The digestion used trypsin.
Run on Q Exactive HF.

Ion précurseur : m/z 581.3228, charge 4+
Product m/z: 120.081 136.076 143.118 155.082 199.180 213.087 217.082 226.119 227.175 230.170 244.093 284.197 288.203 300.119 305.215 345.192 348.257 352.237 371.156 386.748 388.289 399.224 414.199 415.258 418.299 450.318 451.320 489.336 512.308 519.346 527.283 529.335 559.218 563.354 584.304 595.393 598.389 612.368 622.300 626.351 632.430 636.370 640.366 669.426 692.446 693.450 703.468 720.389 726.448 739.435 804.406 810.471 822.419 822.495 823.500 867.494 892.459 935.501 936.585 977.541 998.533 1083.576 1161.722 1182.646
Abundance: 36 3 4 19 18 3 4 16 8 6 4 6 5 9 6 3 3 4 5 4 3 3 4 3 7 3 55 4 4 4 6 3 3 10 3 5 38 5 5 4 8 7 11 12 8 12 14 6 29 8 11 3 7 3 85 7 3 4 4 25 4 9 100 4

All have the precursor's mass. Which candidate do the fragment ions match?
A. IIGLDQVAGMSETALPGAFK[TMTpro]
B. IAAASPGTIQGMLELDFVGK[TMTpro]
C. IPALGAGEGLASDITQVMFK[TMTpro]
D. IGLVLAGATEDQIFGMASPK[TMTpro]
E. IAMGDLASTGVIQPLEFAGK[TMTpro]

A
For the b and y ions, the match counts are 14 for A, 2 for B, 2 for C, 2 for D and 2 for E.

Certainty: almost certain, 99%
Peak labels:
ion	m/z
y5	823.50
y1	451.32
y2	598.39
imm F	120.08
y4	726.45
internal-PG	155.08
a2	199.18
internal-PGA	226.12
y3	669.43
b6	640.37
b2	227.18
b7	739.44
b9	867.49
tag ion	305.22
b3	284.20
a6	612.37
internal-DQ	244.09
b10	998.53
internal-GLDQ	414.20
internal-SE	217.08
y6	936.59
b5	512.31
b8	810.47
internal-IGLD	399.22